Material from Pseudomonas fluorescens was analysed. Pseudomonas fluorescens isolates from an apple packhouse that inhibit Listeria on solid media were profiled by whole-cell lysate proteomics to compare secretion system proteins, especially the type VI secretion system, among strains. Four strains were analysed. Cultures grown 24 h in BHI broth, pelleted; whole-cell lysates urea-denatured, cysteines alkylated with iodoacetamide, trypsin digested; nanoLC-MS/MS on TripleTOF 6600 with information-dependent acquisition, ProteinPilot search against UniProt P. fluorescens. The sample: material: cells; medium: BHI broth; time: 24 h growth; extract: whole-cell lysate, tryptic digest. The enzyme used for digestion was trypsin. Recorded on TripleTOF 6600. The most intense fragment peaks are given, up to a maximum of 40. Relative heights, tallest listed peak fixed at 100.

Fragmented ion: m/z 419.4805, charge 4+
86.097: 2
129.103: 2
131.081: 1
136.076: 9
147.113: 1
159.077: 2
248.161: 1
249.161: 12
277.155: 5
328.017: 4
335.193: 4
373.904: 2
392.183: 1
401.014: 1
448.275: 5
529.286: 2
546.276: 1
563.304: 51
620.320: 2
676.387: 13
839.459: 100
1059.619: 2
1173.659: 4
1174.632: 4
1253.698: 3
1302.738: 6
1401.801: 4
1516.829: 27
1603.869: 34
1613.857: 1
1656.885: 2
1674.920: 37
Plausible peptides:
* ASDVKDTSLRVPTGTK | 99%
PTMs: none
Precursor error: -1.1 ppm
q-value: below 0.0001
Protein match: DNA-directed RNA polymerase subunit beta (rpoB, Q3K5Y1)
Protein positions: 915-930
Measured neutral mass: 1673.893 Da
Order not shown by the fragments: T7-G14
What each peak is:
  86.097 immonium L/I
  129.103 y(1)-H2O
  131.081 a(2)
  147.113 y(1)
  159.077 b(2)
  248.161 y(2)
  1059.619 y(10)
  1174.632 y(11)
  1302.738 y(12)
  1401.801 y(13)
  1516.829 y(14)
  1603.869 y(15)
Apparently also in the isolation window: YIDISTK (2+, m/z 420.23): b(2) 277.155, y(3) 335.193, b(3) 392.183, y(4) 448.275, y(5) 563.304, y(6) 676.387